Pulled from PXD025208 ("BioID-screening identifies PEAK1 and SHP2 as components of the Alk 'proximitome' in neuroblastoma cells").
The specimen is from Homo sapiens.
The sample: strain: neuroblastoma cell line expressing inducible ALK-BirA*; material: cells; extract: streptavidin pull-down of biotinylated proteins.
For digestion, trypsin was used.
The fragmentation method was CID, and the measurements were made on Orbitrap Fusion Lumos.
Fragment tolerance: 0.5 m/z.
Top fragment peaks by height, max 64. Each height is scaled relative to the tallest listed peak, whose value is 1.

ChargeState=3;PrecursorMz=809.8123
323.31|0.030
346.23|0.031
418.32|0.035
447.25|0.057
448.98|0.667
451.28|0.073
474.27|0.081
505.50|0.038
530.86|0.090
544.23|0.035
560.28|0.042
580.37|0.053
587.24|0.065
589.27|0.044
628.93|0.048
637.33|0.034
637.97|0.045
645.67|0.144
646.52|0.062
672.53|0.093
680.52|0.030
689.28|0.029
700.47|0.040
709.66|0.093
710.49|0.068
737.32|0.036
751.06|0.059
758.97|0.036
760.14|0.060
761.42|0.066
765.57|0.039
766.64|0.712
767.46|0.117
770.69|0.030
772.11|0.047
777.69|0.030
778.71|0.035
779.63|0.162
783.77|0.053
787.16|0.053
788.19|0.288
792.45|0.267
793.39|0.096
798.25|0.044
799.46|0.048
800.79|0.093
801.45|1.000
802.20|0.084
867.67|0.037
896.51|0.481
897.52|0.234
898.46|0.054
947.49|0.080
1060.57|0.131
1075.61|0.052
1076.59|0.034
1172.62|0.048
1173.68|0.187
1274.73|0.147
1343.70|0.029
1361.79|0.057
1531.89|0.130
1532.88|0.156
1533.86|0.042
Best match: (tmtpro)-IMETSPTLLQIPPGPPK(tmtpro) (90%)
Modifications: a TMTpro tag on the N-terminus and a TMTpro tag on K17
Chemical formula: C99[13C]14H189N21[15N]4O30S
Monoisotopic mass: 2426.4104 Da
Explained intensity: 41%
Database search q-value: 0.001
Protein: Rab11 family-interacting protein 5 (RAB11FIP5, Q9BXF6)
Protein positions: 637-653
Labelled peaks: 766.64 [b11++]; 448.98 [y6++]; 896.51 [y6]; 897.52 [y6 isotope]; 779.63 [b4]; 645.67 [y3 or b9++]; 1531.89 [b11]; 709.66 [b10++]; 451.28 [y1]; 761.42 [b4-H2O]; 580.37 [b8-H2O++]; 799.46 [y5]; 589.27 [b8++]; 505.50 [y7++]; 418.32 [b1]; 323.31 [y3++]